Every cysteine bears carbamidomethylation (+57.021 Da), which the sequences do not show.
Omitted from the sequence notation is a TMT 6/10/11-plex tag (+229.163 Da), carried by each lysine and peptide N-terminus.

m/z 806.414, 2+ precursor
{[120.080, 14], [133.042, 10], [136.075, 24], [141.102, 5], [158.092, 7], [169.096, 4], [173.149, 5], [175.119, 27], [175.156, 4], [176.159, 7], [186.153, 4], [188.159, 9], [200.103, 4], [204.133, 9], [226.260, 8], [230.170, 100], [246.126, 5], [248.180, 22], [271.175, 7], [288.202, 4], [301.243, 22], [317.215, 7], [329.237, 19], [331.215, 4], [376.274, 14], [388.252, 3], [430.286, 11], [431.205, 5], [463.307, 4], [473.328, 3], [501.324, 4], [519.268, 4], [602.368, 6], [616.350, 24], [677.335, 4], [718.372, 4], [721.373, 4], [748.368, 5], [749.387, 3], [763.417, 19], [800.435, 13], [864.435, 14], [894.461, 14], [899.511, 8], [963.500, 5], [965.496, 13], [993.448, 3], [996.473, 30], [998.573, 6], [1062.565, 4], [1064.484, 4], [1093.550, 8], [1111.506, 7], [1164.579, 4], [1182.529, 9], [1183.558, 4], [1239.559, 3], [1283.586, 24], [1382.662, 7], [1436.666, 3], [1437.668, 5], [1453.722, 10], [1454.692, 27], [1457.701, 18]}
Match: VTADFMAQACLR
Match confidence: 99%
Modifications: only the fixed ones; Explained intensity: 58%; Cleavages seen: 11 of 11; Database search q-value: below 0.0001; Protein match: Midasin (MDN1, Q9NU22); Position in protein: 2945-2956; Precursor neutral mass: 1610.813 Da; Stretches of unproven order: none
Peak identities: y1 = 175.119, y2 = 288.202, y4 = 519.268, y6 = 718.372, y8 = 996.473, y9 = 1111.506, y10 = 1182.529, y11 = 1283.586, b1 = 329.237, b2 = 430.286, b3 = 501.324, b4 = 616.350, b5 = 763.417, b6 = 894.461, b7 = 965.496, b8 = 1093.550, b9 = 1164.579, y1-NH3 = 158.092, y2-NH3 = 271.175, y3-NH3 = 431.205, a1 = 301.243, a3 = 473.328, internal AQ = 200.103, Imm-F = 120.080, Imm-C(cam) = 133.042, cleaved tag = 230.170

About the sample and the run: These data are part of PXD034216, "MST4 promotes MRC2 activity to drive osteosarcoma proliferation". The sample was sourced from Homo sapiens. Sample details: strain: SaOS-2; material: osteosarcoma cells; tmt mix: MST4 overexpression and empty vector control, three replicates each. The proteins had been digested by trypsin. The mass spectrometer used was Orbitrap Fusion, with HCD as the fragmentation method.